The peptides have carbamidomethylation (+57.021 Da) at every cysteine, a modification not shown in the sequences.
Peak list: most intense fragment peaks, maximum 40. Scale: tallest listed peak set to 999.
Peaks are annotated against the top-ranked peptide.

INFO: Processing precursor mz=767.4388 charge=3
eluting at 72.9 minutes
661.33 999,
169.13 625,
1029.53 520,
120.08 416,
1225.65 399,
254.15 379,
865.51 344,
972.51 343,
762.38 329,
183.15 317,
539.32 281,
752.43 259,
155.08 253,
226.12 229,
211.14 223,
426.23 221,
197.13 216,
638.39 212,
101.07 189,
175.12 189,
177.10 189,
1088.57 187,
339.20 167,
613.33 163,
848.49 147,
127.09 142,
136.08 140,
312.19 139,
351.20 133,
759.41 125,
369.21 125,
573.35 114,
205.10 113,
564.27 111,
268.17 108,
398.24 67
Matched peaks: 101.07 [imm(Q)] | 127.09 [int GP-CO] | 155.08 [int GP] | 169.13 [int PV-CO] | 175.12 [y1] | 183.15 [int LP-CO] | 197.13 [int PV] | 211.14 [int LP] | 226.12 [int PQ] | 254.15 [int PVG] | 268.17 [int GPL] | 312.19 [int PLT] | 339.20 [int PQL] | 351.20 [int PVGP] | 369.21 [int GPLT] | 398.24 [a4] | 426.23 [b4] | 539.32 [b5] | 564.27 [y5] | 613.33 [y12++] | 638.39 [b6] | 661.33 [y6] | 752.43 [b7] | 762.38 [y7] | 848.49 [b8-NH3] | 865.51 [b8] | 972.51 [y9] | 1029.53 [y10] | 1225.65 [y12]
Sequences that fit:
* SPQLLVNLPIPVGPLTPSSNTR (confidence 0.99)
Modifications: none
Monoisotopic mass: 2299.2900 Da
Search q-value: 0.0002
Source protein: DUF3370 domain-containing protein (Synpcc7942_1482, Q31N57)
Residues: 228-249
Residues whose order the peaks leave open: S1-L4, P9-I10, P11-V12, P14-L15, S18-T21

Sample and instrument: Origin (species): Synechococcus elongatus PCC 7942 = FACHB-805. The study examines how thylakoid membranes and photosynthetic complexes are formed in the cyanobacterium Synechococcus elongatus PCC 7942. Thylakoid biogenesis was modulated by light: cultures were grown 14 days under growth light or high light, then the high-light culture was moved to low light for 5 days. Thylakoid membrane proteomes were compared across these stages by label-free quantification. Experimental condition: strain: PCC 7942; material: isolated thylakoid membranes; genotype: wild type; medium: BG11; treatment: growth light (40 µmol photons m-2 s-1); time: 14 days. Proteins were cut into peptides with trypsin. Recorded on Q Exactive.